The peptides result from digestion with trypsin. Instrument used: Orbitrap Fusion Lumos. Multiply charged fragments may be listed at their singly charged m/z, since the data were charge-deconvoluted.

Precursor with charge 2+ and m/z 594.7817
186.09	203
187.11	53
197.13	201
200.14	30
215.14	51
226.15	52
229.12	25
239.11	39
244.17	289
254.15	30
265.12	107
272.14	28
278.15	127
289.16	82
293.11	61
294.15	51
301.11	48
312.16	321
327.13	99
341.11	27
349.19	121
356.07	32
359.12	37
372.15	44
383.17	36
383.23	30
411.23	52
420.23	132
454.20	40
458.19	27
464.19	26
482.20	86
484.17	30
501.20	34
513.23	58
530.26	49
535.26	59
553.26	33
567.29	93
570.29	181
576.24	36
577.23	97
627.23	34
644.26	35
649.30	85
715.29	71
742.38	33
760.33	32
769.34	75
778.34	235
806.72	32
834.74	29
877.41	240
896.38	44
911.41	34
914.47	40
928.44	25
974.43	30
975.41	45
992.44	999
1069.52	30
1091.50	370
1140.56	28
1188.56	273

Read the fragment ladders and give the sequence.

At charge 2+, a precursor m/z of 594.7817 gives a neutral mass of 1187.549 Da.

y series, reading in from the C-terminus, initial value water plus a proton (19.018):
y2 278.15: +259.13 = perhaps K + M (order unknown)
y3 349.19: +71.04 = A
y4 420.23: +71.04 = A
y5 535.26: +115.03 = D
y6 649.30: +114.04 = N
y7 778.34: +129.04 = E
y8 877.41: +99.07 = V
y9 992.44: +115.03 = D
y10 1091.50: +99.06 = V
Gap from the last y ion to MH+: 97.06 = P

b ladder from the N-terminus, baseline proton = 1.007:
b2 197.13: +196.12 = perhaps P + V (order unknown)
b3 312.16: +115.03 = D
b4 411.23: +99.07 = V
b ion 769.34: +358.11 = an unresolved gap
b ion 911.41: +142.07 = a gap consistent with A + A
Final b -> MH+ less water: 259.14 = perhaps K + M (order unknown)

These singly charged ions give only part of the sequence: PVDVENDAA(259.13 Da).

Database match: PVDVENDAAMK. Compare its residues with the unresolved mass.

259.13 Da is MK, whose residues add up to 259.135.
Calculated mass 1187.549 Da; observed 1187.549 Da.

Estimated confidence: almost certain
Peak annotations: 992.44 -> y9, 1091.50 -> y10, 312.16 -> b3, 1188.56 -> p, 877.41 -> y8, 778.34 -> y7, 197.13 -> b2, 420.23 -> y4, 278.15 -> y2, 349.19 -> y3, 649.30 -> y6, 769.34 -> b7, 535.26 -> y5, 411.23 -> b4, 294.15 -> b3-H2O, 301.11 -> int. NDA, 975.41 -> y9-NH3, 372.15 -> int. NDAA, 359.12 -> int. END, 911.41 -> b9, 760.33 -> y7-H2O, 974.43 -> y9-H2O, 383.23 -> a4, 341.11 -> int. END-H2O, 458.19 -> int. DVEN, 229.12 -> int. VE